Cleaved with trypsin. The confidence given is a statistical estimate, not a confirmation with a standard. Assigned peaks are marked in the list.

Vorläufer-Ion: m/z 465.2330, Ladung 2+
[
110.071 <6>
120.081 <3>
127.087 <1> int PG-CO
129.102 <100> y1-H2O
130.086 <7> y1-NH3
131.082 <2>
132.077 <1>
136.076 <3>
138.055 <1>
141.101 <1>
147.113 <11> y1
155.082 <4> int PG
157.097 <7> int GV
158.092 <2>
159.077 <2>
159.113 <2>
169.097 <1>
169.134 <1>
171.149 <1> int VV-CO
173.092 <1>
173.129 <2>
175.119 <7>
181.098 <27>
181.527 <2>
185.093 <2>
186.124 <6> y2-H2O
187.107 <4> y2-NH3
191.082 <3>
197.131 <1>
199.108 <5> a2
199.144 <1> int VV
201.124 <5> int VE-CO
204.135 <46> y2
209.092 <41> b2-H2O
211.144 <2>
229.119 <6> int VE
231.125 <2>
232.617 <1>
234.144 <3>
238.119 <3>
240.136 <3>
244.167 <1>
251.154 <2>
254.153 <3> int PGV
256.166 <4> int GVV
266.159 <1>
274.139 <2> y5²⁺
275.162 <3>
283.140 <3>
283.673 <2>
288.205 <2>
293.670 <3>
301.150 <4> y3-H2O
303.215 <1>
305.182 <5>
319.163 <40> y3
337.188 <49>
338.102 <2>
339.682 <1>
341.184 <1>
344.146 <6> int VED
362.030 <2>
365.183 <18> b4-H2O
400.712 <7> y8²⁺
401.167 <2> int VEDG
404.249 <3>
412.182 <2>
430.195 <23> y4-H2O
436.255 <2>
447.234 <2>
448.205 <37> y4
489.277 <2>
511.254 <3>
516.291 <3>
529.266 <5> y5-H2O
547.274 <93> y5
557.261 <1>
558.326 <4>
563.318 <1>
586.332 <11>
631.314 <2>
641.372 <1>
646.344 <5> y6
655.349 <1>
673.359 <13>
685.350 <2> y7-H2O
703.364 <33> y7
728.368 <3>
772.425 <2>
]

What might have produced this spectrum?
EPGVVEDGK (prob. 99%)